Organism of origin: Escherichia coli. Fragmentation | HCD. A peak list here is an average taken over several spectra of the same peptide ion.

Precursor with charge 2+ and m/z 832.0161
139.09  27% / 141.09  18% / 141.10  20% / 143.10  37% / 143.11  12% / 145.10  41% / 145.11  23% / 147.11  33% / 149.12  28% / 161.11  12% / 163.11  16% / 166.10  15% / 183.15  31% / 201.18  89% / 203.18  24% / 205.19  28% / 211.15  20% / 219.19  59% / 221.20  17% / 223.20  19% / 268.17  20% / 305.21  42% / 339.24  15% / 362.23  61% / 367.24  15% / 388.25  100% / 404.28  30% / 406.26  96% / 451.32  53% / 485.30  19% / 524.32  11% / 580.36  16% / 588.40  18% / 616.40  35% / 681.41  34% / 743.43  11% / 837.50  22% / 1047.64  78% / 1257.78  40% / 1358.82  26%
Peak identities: {"b1": 406.26, "y7": 1047.64, "y1": 451.32, "intact tag": 305.21, "y9": 1257.78, "b3": 616.40, "y3": 681.41, "y5": 837.50, "int PLG": 268.17, "b2-H2O": 485.30, "a3": 588.40, "y2": 580.36, "int PLGV": 367.24, "y7^2+": 524.32}
Match: (itraq8)-TPIPLGVTEK(itraq8) (0.99)
Intensity explained: 38%; Bonds covered: 6 of 9; Species: Escherichia coli; Order taken from the database: P2-I3, P4-L5, G6-V7